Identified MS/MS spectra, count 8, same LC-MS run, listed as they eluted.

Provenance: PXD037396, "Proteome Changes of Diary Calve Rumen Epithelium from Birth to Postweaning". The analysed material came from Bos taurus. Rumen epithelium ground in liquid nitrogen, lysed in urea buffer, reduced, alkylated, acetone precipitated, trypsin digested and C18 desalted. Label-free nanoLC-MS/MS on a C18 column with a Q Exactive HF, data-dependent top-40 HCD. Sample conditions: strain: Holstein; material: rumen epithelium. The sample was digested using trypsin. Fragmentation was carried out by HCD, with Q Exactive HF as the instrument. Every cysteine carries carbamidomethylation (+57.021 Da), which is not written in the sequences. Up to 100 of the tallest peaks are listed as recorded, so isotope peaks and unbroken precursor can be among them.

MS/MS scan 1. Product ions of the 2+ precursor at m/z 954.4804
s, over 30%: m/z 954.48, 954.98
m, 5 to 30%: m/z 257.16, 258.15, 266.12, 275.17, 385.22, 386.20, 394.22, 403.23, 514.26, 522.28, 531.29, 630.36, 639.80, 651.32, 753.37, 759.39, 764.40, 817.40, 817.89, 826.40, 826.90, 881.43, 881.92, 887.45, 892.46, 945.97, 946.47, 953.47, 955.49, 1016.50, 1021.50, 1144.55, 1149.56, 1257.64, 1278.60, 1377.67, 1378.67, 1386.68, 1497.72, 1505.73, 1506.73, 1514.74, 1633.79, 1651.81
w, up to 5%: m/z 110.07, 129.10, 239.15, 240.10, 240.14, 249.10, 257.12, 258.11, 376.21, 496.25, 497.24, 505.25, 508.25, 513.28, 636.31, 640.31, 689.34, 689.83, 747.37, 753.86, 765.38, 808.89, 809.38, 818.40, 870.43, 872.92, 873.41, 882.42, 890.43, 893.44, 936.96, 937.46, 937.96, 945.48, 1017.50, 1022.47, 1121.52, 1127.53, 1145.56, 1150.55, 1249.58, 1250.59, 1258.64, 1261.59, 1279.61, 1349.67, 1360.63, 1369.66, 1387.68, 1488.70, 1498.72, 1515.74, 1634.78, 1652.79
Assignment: KQHQELQEQEVQQQK
Reliability: firm, 99%
Also possible: none close
Explained intensity: 90%
Bonds covered: 14 of 14
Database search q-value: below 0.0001
From protein: IVL protein (IVL, A6QNU2)
Measured neutral mass: 1906.946 Da
Fragment assignments:
110.07 imm(H)
129.10 y1-H2O
239.15 b2-H2O
240.10 int QE-H2O
240.14 b2-NH3
257.12 int QQ
257.16 b2
258.11 int QE
258.15 y2-NH3
266.12 int QH
275.17 y2
376.21 b3-H2O
386.20 y3-NH3
394.22 b3
403.23 y3
505.25 b4-NH3
508.25 int HQEL
513.28 y4-H2O
514.26 y4-NH3
522.28 b4
531.29 y4
630.36 y5
639.80 b10++
640.31 b10++ M+1
651.32 b5
689.34 b11++
689.83 b11++ M+1
747.37 b6-NH3
753.37 b12++
753.86 b12++ M+1
759.39 y6
764.40 b6
808.89 b13-NH3++
809.38 b13-NH3++ M+1
817.40 b13++
817.89 y13-NH3++
818.40 y13-NH3++ M+1
826.40 y13++
826.90 y13++ M+1
870.43 y7-NH3
872.92 b14-NH3++
881.43 b14++
881.92 y14-NH3++
882.42 y14-NH3++ M+1
887.45 y7
890.43 y14++
892.46 b7
945.48 precursor-H2O++
945.97 precursor-NH3++
946.47 precursor-NH3++ M+1
954.48 precursor++
954.98 precursor++ M+1
955.49 precursor++ M+2
1016.50 y8
1017.50 y8 M+1
1021.50 b8
1127.53 y9-NH3
1144.55 y9
1145.56 y9 M+1
1149.56 b9
1257.64 y10
1258.64 y10 M+1
1261.59 b10-NH3
1278.60 b10
1279.61 b10 M+1
1349.67 a11
1360.63 b11-NH3
1369.66 y11-NH3
1377.67 b11
1378.67 b11 M+1
1386.68 y11
1387.68 y11 M+1
1488.70 b12-NH3
1497.72 y12-NH3
1498.72 y12-NH3 M+1
1505.73 b12
1506.73 b12 M+1
1514.74 y12
1515.74 y12 M+1
1633.79 b13
1651.81 y13

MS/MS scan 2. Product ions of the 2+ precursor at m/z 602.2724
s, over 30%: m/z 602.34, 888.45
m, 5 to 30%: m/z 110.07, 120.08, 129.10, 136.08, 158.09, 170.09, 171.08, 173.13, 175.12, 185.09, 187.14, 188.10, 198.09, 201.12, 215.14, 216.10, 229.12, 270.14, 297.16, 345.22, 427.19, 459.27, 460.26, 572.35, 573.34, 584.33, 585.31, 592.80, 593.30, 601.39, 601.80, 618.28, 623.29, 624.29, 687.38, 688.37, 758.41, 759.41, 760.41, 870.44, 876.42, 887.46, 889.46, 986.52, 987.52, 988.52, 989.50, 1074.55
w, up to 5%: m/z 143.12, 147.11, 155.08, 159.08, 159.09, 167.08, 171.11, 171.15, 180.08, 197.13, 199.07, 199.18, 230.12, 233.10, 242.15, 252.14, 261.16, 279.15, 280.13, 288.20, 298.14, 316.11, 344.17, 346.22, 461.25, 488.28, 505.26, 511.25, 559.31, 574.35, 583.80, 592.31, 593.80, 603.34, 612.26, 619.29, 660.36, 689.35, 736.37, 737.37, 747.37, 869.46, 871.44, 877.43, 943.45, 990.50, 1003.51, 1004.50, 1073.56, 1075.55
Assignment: EMFDAVSYNK
Reliability: good, 90%
Also possible: none close
Explained intensity: 5%
Bonds covered: 4 of 9
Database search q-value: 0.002
From protein: Endoplasmic reticulum aminopeptidase 2 (ERAP2, A6QPT7)
Measured neutral mass: 1202.530 Da
Fragment assignments:
120.08 imm(F)
129.10 y1-H2O
136.08 imm(Y)
147.11 y1
233.10 a2
261.16 y2
511.25 y4
592.31 y5-H2O
943.45 y8

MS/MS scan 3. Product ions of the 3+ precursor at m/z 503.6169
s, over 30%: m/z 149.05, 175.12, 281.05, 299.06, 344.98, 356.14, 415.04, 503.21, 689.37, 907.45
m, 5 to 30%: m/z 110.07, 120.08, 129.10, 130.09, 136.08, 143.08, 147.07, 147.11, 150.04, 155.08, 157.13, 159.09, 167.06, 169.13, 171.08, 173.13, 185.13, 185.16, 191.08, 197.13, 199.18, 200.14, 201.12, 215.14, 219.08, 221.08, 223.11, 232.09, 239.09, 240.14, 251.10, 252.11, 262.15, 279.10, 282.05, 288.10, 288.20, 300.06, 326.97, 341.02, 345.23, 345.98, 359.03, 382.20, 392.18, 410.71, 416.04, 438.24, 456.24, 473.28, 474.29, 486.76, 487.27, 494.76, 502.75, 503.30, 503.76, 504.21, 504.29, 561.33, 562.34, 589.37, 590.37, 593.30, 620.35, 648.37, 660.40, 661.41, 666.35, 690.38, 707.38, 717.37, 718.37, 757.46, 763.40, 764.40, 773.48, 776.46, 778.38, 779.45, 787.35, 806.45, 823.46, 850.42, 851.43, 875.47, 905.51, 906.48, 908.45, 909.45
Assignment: LLDYVEKPLYQK
Reliability: good, 90%
Also possible: none close
Explained intensity: 10%
Bonds covered: 5 of 11
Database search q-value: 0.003
From protein: Serine/threonine-protein kinase VRK1 (VRK1, Q32PI1)
Measured neutral mass: 1507.829 Da
Fragment assignments:
129.10 y1-H2O
130.09 y1-NH3
136.08 imm(Y)
147.11 y1
199.18 a2
438.24 y3
648.37 y5
689.37 y11-H2O++
776.46 y6
905.51 y7

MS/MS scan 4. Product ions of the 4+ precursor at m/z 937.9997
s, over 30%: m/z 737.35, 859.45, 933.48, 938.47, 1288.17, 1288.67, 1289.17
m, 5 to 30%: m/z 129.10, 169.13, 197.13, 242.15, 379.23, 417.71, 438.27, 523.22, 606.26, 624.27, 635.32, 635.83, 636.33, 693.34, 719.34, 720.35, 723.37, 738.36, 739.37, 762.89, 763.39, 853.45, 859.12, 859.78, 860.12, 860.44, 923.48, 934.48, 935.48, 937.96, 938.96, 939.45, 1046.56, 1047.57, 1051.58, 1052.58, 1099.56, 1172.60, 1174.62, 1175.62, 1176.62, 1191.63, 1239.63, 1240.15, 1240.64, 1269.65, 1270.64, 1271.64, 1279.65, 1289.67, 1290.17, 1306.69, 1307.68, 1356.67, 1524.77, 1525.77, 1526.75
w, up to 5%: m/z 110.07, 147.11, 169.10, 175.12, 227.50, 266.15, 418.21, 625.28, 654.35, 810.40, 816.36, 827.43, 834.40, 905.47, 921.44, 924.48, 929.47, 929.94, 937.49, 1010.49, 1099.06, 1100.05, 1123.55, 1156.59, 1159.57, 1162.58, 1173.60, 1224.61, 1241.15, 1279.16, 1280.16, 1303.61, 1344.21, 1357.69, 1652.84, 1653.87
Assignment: [+42.0106]-SQQHTLPVIQPPALSQESLKPASPPTNTQQEQVK
Reliability: firm, 99%
Also possible: none close
Explained intensity: 67%
Bonds covered: 16 of 33
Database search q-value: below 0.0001
From protein: Involucrin (IVL, A0ABI0P6Q9)
Measured neutral mass: 3747.970 Da
Fragment assignments:
110.07 imm(H)
129.10 y1-H2O
147.11 y1
169.10 int PA
169.13 int PV-CO
197.13 int PV
242.15 int IQ
266.15 int PPA
379.23 int PPAL
417.71 b7++
418.21 b7++ M+1
438.27 int PVIQ
523.22 b4
606.26 b5-H2O
624.27 b5
625.28 b5 M+1
635.32 y11++
635.83 y11++ M+1
636.33 y11++ M+2
719.34 b6-H2O
720.35 b6-H2O M+1
737.35 b6
738.36 b6 M+1
739.37 b6 M+2
762.89 y14++
763.39 y14++ M+1
827.43 b23+++
834.40 b7
859.12 y24+++
859.45 y24+++ M+1
860.44 y7
905.47 a8
933.48 b8
934.48 b8 M+1
935.48 b8 M+2
1046.56 b9
1047.57 b9 M+1
1099.06 y20++
1099.56 y20++ M+1
1100.05 y20++ M+2
1156.59 b10-H2O
1172.60 y10
1173.60 y10 M+1
1174.62 b10
1175.62 b10 M+1
1176.62 b10 M+2
1239.63 y23++
1269.65 y11
1279.16 y24-H2O++
1279.65 y24-NH3++
1280.16 y24-NH3++ M+1
1288.17 y24++
1288.67 y24++ M+1
1289.17 y24++ M+2
1289.67 y24++ M+3
1356.67 y12
1524.77 y14
1525.77 y14 M+1
1652.84 y15

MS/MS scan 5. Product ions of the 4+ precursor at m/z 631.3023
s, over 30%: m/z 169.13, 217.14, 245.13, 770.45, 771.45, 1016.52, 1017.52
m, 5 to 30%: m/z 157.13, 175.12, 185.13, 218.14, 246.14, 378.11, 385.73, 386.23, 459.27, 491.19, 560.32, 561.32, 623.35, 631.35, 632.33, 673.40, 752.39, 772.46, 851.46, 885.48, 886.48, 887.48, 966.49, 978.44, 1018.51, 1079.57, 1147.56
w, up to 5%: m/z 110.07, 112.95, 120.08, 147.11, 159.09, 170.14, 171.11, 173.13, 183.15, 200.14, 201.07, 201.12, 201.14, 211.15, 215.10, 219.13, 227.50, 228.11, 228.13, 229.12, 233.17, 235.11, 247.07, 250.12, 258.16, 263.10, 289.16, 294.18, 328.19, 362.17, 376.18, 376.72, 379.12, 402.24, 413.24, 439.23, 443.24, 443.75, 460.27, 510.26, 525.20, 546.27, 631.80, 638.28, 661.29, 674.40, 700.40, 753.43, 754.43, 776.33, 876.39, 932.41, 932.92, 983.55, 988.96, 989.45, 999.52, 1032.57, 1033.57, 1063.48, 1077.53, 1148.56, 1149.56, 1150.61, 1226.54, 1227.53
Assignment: LAVDFLSNEGHIYSTVDDDHFK
Reliability: good, 90%
Also possible: none close
Explained intensity: 6%
Bonds covered: 9 of 21
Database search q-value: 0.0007
Measured neutral mass: 2521.180 Da
Fragment assignments:
110.07 imm(H)
120.08 imm(F)
147.11 y1
157.13 a2
185.13 b2
294.18 y2
546.27 y4
661.29 y5
776.33 y6
932.41 y16++
988.96 b18++
1063.48 y9
1226.54 y10

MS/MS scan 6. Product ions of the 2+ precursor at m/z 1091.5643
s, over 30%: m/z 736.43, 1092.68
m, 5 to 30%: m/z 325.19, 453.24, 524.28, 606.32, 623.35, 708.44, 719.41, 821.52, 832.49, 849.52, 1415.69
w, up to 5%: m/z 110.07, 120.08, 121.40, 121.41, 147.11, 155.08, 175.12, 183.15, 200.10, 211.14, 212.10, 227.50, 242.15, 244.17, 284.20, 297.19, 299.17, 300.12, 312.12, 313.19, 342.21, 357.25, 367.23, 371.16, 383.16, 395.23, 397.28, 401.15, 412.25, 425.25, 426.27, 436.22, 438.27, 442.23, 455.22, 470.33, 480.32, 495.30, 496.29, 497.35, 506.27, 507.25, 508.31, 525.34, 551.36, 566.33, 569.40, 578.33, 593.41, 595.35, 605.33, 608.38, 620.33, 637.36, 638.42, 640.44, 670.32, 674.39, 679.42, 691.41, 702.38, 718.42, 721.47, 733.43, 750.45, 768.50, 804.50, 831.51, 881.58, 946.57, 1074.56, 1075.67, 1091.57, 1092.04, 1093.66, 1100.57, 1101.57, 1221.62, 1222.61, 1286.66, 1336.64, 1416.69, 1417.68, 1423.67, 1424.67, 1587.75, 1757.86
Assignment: LALPSDAVPLTGDVYSGFGFR
Reliability: good, 90%
Also possible: none close
Explained intensity: 3%
Bonds covered: 3 of 20
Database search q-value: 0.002
From protein: Laminin subunit alpha-5 (LAMA5, A0A3Q1MA79)
Measured neutral mass: 2181.114 Da
Fragment assignments:
120.08 imm(F)
175.12 y1
670.32 y6
1415.69 y13
1416.69 y13 M+1

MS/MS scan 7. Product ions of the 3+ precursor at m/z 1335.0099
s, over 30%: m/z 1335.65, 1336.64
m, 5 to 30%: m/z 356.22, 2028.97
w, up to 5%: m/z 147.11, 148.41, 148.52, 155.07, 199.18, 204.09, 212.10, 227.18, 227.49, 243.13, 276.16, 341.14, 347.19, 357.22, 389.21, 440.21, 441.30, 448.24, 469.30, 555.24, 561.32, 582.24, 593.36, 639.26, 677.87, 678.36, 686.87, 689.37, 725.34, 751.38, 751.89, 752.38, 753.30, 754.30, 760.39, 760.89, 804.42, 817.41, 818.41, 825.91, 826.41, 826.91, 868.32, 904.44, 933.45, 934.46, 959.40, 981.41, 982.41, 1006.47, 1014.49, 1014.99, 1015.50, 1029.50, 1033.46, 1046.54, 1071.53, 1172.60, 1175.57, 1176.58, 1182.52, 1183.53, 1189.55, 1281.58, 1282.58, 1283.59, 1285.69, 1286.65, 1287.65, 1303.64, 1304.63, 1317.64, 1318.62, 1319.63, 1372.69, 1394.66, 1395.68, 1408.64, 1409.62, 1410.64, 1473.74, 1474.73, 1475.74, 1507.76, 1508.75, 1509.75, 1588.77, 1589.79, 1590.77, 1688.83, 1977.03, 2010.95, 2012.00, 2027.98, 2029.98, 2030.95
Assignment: ILEIPYKGEELSM[+15.9949]MVLLPNEVDGLQELEDQLTAEK
Reliability: good, 90%
Also possible: ILEIPYKGEELSMM[+15.9949]VLLPNEVDGLQELEDQLTAEK [speculative, 5%]
Explained intensity: 31%
Bonds covered: 22 of 34
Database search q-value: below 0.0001
Measured neutral mass: 4002.008 Da
Fragment assignments, assuming the first:
147.11 y1
199.18 a2
227.18 b2
276.16 y2
341.14 int PNE
347.19 y3
356.22 b3
357.22 b3 M+1
389.21 int PYK
440.21 int PNEV
441.30 a4
448.24 y4
469.30 b4
555.24 int PNEVD
561.32 y5
677.87 b12-H2O++
678.36 b12-H2O++ M+1
686.87 b12++
689.37 y6
751.38 b13-H2O++
751.89 b13-H2O++ M+1
752.38 b13-H2O++ M+2
760.39 b13++
760.89 b13++ M+1
804.42 y7
817.41 b14-NH3++
825.91 b14++
826.41 b14++ M+1
826.91 b14++ M+2
933.45 y8
934.46 y8 M+1
1014.49 y18++
1014.99 y18++ M+1
1015.50 y18++ M+2
1029.50 y9-NH3
1046.54 y9
1172.60 b10
1175.57 y10
1176.58 y10 M+1
1285.69 b11
1303.64 y11
1473.74 y13
1474.73 y13 M+1
1475.74 y13 M+2
1588.77 y14
2010.95 y18-NH3
2027.98 y18
2028.97 y18 M+1
2029.98 y18 M+2

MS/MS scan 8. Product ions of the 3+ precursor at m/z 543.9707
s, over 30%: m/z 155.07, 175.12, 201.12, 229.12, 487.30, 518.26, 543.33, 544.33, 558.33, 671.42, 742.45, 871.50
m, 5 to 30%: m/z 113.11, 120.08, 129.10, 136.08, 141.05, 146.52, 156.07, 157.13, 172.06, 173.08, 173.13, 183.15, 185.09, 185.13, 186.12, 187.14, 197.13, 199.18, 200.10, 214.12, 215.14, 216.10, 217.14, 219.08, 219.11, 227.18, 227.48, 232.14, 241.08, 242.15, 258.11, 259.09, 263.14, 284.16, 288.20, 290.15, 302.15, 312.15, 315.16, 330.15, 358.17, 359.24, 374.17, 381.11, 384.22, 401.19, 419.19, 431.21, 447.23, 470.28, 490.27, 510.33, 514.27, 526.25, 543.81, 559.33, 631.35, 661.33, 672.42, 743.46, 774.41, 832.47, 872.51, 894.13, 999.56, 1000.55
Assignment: VEFAALQEALAQALR
Reliability: firm, 99%
Also possible: none close
Explained intensity: 48%
Bonds covered: 12 of 14
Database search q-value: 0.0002
From protein: Nuclear mitotic apparatus protein 1 (NUMA1, A0ABI0P0E9)
Measured neutral mass: 1628.890 Da
Fragment assignments:
120.08 imm(F)
157.13 int AL-CO
175.12 y1
185.13 int AL
200.10 int AQ
201.12 a2
219.11 int FA
229.12 b2
258.11 int QE
288.20 y2
290.15 int FAA
358.17 b3-H2O
359.24 y3
384.22 int AALQ
419.19 int EFAA
447.23 b4
470.28 y4-NH3
487.30 y4
490.27 a5
518.26 b5
558.33 y5
559.33 y5 M+1
631.35 b6
671.42 y6
672.42 y6 M+1
742.45 y7
743.46 y7 M+1
871.50 y8
999.56 y9